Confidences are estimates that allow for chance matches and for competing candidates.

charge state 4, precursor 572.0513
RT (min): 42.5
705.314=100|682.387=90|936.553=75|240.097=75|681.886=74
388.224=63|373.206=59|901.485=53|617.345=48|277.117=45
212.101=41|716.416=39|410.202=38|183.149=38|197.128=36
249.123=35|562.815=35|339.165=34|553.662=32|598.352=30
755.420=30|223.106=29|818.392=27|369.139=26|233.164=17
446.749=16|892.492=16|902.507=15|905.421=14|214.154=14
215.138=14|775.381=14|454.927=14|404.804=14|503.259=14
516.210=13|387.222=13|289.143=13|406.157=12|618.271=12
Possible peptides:
- EQEFEIFPNSKPLQPKPEK, 90%
Modified residues: none
Formula: C105H161N25O32
Error: +0.9 ppm
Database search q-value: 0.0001
Source protein: Nucleolar protein 9 (NOP9, P47077)
Observed mass: 2284.176 Da
Fragment ions:
705.314=100 (?)|682.387=90 (y12++ isotope)|936.553=75 (y8)|240.097=75 (b2-H2O)|681.886=74 (y12++)
388.224=63 (?)|373.206=59 (y3)|901.485=53 (?)|617.345=48 (?)|277.117=45 (?)
212.101=41 (?)|716.416=39 (?)|410.202=38 (?)|183.149=38 (?)|197.128=36 (?)
249.123=35 (?)|562.815=35 (?)|339.165=34 (?)|553.662=32 (?)|598.352=30 (y5)
755.420=30 (y13++)|223.106=29 (?)|818.392=27 (?)|369.139=26 (b3-H2O)|233.164=17 (?)
446.749=16 (?)|892.492=16 (?)|902.507=15 (?)|905.421=14 (?)|214.154=14 (?)
215.138=14 (?)|775.381=14 (?)|454.927=14 (y12+++)|404.804=14 (?)|503.259=14 (?)
516.210=13 (b4-H2O)|387.222=13 (?)|289.143=13 (?)|406.157=12 (internal EFE)|618.271=12 (?)

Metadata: Organism of origin: Saccharomyces cerevisiae. IgG affinity purification of protein A-tagged NAT subunits with ribosomes; overnight trypsin digestion; nanoLC C18 50 cm column, 98 min gradient; Q Exactive Plus, positive mode, Top20 data-dependent HCD. Conditions of this sample: strain: BY4741; material: cells; genotype: NAT3-protein A tagged; treatment: bait Nat3p (NatB); extract: IgG affinity purification of translating ribosomes (sel-TRAP). The proteins were cleaved with trypsin. Fragmentation method: HCD.